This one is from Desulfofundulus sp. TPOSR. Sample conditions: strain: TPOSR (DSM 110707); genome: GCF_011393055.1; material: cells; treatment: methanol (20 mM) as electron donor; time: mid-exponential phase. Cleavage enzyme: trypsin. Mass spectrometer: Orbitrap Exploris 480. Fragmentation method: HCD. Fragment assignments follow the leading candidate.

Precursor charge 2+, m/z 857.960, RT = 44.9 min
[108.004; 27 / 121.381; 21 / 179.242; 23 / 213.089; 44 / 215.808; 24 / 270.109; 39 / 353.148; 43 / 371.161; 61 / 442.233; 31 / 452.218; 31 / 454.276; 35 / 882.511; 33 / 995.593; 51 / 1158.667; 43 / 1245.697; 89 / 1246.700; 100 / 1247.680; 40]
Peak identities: 213.089 b2, 270.109 b3, 353.148 b4-H2O, 371.161 b4, 452.218 b5-H2O, 454.276 y4, 882.511 y8, 995.593 y9, 1158.667 y10, 1245.697 y11, 1246.700 y11 13C
Match: PDGTVSYLDTIVGHLK
How sure: firm
Next best: none
Modified residues: none
Formula: C77H123N19O25
Calculated monoisotopic mass: 1713.8938 Da
Share of listed intensity explained: 77%
Backbone bonds with an ion: 8 of 15
Protein match: Uncharacterized protein (SAMN02745219_02629, A0A1M6JJZ0)
Neutral mass: 1713.905 Da